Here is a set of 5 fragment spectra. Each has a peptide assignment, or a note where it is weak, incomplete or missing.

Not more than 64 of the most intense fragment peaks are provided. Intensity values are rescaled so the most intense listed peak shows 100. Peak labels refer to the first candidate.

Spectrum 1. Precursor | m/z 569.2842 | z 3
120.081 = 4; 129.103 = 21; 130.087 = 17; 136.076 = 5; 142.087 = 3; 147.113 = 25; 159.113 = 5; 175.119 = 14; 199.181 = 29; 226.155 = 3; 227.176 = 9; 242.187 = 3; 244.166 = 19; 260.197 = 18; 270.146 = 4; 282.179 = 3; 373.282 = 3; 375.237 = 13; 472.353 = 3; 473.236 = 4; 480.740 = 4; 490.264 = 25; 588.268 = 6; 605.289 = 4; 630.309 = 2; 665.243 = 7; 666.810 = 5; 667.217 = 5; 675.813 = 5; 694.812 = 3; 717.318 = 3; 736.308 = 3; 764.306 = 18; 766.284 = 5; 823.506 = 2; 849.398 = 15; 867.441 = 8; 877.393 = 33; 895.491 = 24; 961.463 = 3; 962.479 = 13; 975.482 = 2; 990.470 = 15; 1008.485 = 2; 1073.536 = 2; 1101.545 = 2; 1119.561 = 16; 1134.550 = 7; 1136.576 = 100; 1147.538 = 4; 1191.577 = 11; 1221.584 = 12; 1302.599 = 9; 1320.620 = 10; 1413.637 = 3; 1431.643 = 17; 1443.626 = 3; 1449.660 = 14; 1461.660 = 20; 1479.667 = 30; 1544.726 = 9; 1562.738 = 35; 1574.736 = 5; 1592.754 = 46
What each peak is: no assignments
Peptide candidates: none found

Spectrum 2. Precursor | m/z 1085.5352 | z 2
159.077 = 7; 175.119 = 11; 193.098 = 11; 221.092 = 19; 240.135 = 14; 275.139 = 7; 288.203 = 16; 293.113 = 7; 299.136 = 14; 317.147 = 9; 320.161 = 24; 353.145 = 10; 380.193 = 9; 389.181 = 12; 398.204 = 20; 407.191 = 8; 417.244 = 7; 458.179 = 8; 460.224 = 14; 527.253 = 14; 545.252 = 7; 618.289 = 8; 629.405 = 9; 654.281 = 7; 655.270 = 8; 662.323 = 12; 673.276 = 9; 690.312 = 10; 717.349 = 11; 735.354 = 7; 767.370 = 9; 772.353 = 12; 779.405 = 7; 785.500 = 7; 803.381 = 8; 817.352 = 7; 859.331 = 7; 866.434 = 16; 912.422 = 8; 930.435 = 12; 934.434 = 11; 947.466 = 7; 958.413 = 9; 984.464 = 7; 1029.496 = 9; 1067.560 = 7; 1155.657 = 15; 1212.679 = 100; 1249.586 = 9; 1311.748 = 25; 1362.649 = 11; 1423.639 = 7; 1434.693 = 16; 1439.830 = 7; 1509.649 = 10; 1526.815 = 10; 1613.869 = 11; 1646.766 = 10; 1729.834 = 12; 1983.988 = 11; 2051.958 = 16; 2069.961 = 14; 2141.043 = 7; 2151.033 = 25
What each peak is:
y1+: 175.119
y2+: 288.203
y3+: 417.244
y5+: 629.405
y7+: 785.500
y11+: 1155.657
y12+: 1212.679
y13+: 1311.748
y14+: 1439.830
y15+: 1526.815
y16+: 1613.869
y19+: 1983.988
b8+: 859.331
b9+: 958.413
a2+: 159.077
PTD(cam)SSQ internal: 673.276
Peptide candidates:
1. ADPTD(cam)SSQVGAPMAGVLVELR [low]
2. AD(cam)PTDSSQVGAPMAGVLVELR [very low]
The site of the modification is ambiguous.

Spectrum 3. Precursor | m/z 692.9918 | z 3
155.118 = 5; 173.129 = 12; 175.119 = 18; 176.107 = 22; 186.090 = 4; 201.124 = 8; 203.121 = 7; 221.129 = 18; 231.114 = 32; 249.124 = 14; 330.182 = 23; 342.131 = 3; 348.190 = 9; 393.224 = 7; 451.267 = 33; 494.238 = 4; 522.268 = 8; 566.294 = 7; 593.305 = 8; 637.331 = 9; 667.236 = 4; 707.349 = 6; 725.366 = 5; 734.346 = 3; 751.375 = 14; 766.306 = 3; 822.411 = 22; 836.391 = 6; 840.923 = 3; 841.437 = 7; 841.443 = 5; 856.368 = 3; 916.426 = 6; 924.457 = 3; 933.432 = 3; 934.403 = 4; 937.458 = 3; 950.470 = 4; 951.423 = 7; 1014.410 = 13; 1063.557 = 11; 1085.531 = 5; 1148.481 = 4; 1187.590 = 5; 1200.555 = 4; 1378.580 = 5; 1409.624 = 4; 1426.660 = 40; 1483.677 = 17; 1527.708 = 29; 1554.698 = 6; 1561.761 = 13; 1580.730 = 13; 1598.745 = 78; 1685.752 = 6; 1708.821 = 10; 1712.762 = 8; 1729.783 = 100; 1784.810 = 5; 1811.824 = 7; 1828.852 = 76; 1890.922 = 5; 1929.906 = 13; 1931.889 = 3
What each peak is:
y1+: 175.119
y3+: 451.267
y4+: 566.294
y5+: 637.331
y6+: 751.375
y7+: 822.411
y8+: 950.470
y9+: 1063.557
y10+: 1200.555
y12+: 1426.660
y13+: 1527.708
y14+: 1598.745
y15+: 1729.783
y16+: 1828.852
y17+: 1929.906
b2+: 249.124
b3+: 348.190
y6-NH3+: 734.346
y12-NH3+: 1409.624
y14-H2O+: 1580.730
y15-NH3+: 1712.762
y16-NH3+: 1811.824
b2-H2O+: 231.114
b3-H2O+: 330.182
a2+: 221.129
TV-CO internal: 173.129
TV internal: 201.124
Peptide candidates:
1. FTVMATPEDLQANADYIR and a sodium ion in place of a proton (+21.982 Da), position not fixed by the fragments [fairly high]
From protein: Biotin carboxylase (SMACR_09567, A0A8S8ZG96)
Protein's organism: Sordaria macrospora

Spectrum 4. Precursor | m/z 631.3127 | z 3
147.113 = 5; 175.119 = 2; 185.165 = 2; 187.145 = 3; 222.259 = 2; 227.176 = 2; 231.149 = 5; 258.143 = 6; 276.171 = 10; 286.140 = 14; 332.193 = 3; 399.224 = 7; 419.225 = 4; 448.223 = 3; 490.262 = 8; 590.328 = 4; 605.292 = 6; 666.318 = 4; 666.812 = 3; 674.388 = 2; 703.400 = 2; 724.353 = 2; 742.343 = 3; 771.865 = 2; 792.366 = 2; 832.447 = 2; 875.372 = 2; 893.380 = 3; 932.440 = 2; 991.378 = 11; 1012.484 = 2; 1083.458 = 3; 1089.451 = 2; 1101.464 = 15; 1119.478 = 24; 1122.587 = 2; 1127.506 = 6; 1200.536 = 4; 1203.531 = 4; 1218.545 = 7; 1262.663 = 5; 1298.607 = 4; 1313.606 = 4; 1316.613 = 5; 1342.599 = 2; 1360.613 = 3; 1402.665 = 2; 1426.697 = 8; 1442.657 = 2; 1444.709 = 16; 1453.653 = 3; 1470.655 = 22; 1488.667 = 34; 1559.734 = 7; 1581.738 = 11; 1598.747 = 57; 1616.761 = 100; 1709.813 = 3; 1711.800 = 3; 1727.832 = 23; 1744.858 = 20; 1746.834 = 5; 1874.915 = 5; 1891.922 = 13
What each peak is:
y1+: 147.113
y3+: 332.193
y4+: 419.225
y5+: 490.262
y6+: 605.292
y7+: 742.343
y10+: 1119.478
y11+: 1218.545
y12++: 666.318
y13+: 1444.709
y14+: 1559.734
y15+: 1616.761
y16+: 1744.858
b2+: 276.171
b4+: 448.223
b6+: 674.388
b12+: 1402.665
y2-NH3+: 258.143
y10-H2O+: 1101.464
y11-H2O+: 1200.536
y12-H2O+: 1313.606
y13-H2O+: 1426.697
y15-H2O+: 1598.747
b14-H2O++: 771.865
parent+: 1891.922
II internal: 227.176
GDI internal: 286.140
GDII internal: 399.224
Peptide candidates:
1. FKGDIIVPELHDASGQK, carrying a calcium ion in place of two protons (+37.947 Da) at an undetermined site [fairly high]
From protein: Pyruvate carboxylase (SMACR_05967, A0A8S8ZUM7)
Protein's organism: Sordaria macrospora

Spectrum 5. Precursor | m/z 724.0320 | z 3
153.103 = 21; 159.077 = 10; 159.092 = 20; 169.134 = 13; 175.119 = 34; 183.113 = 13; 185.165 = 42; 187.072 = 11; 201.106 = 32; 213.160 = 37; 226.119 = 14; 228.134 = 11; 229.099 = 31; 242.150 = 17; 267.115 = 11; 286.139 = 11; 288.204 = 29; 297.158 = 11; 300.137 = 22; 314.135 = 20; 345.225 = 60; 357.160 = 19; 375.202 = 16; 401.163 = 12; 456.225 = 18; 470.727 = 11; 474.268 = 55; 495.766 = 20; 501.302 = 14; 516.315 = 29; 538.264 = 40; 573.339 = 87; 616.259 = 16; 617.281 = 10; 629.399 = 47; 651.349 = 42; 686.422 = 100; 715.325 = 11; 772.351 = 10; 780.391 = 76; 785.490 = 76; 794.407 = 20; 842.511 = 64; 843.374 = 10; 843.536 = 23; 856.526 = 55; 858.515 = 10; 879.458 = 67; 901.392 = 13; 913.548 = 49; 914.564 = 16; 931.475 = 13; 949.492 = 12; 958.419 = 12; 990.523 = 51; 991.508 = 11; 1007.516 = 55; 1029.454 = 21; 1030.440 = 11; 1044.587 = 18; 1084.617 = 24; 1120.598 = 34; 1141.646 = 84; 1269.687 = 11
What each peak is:
y1+: 175.119
y2+: 288.204
y3+: 474.268
y4+: 573.339
y5+: 686.422
y6+: 785.490
y7+: 842.511
y8+: 913.548
y9+: 1044.587
y10+: 1141.646
b2+: 187.072
b9+: 901.392
b10+: 958.419
b11+: 1029.454
a2+: 159.077
GAP internal: 226.119
VGA internal: 228.134
APM internal: 300.137
DPT internal: 314.135
GAPM internal: 357.160
PMAGV internal: 456.225
PTDSSQ internal: 616.259
Peptide candidates:
1. ADPTDSSQVGAPMAGVLVE(cam)LR [medium]

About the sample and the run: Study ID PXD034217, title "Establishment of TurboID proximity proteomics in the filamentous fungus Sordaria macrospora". Species of origin: Sordaria macrospora. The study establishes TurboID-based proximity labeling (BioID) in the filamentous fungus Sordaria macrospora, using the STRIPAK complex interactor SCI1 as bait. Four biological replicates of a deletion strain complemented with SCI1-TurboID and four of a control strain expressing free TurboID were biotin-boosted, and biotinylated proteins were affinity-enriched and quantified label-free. Mycelium ground in liquid nitrogen, lysed, SDS-denatured; biotinylated proteins enriched on Strep-Tactin Sepharose, short SDS-PAGE, in-gel trypsin digest, C18 StageTips; nanoLC C18 50 cm, Q Exactive HF, HCD, label-free quantification (MaxQuant). Digestion was done with trypsin. The spectra were recorded on Q Exactive HF. Where isotope peaks gave a fragment's charge, it was converted to its singly charged m/z.